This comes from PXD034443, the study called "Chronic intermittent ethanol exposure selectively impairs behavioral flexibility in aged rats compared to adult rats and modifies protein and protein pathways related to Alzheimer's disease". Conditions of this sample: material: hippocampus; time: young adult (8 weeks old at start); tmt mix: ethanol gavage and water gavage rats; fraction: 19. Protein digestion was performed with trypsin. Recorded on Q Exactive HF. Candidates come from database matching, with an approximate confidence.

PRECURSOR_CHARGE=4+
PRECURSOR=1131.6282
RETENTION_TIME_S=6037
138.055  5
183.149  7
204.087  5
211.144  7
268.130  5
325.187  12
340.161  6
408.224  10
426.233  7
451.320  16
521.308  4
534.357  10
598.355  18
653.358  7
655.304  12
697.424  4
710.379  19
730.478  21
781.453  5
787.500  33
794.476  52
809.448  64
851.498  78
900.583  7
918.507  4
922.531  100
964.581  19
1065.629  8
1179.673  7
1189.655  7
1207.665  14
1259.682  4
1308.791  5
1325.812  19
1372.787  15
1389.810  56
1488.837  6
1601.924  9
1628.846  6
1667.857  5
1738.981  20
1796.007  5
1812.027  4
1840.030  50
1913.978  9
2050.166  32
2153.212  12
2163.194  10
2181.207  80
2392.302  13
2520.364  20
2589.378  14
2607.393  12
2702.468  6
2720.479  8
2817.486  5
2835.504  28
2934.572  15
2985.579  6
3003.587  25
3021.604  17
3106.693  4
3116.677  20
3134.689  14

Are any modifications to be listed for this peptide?
Yes, namely a TMTpro tag on the N-terminus, oxidation on M36 and a TMTpro tag on K37.

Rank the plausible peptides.
- [TMTpro]-NSFGVIPSTPLAIHTPLMPNQSIDVSLPLNTLGPVM[Oxidation]K[TMTpro]: 99%

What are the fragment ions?
internal IP-CO: 183.149
internal IP: 211.144
internal PLN: 325.187
internal PNQ: 340.161
internal PLNT: 426.233
y_1: 451.320
y_2-CH4SO: 534.357
y_2: 598.355
b_3: 653.358
internal PNQSID: 655.304
y_3: 697.424
b_4: 710.379
y_4-CH4SO: 730.478
a_5: 781.453
y_5-CH4SO: 787.500
y_4: 794.476
b_5: 809.448
y_5: 851.498
y_6-CH4SO: 900.583
b_6: 922.531
y_6: 964.581
y_7: 1065.629
y_8: 1179.673
b_9-H2O: 1189.655
b_9: 1207.665
y_10-CH4SO: 1325.812
y_10-NH3: 1372.787
y_10: 1389.810
b_12: 1488.837
b_13: 1601.924
b_14: 1738.981
a_15: 1812.027
b_15: 1840.030
b_17: 2050.166
a_18: 2153.212
b_18-H2O: 2163.194
b_18: 2181.207
b_20: 2392.302
b_21: 2520.364
b_22-H2O: 2589.378
b_22: 2607.393
b_23-H2O: 2702.468
b_23: 2720.479
b_24-H2O: 2817.486
b_24: 2835.504
b_25: 2934.572
b_26-H2O: 3003.587
b_26: 3021.604
y_26: 3106.693
b_27-H2O: 3116.677
b_27: 3134.689

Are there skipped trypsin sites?
Count: 0.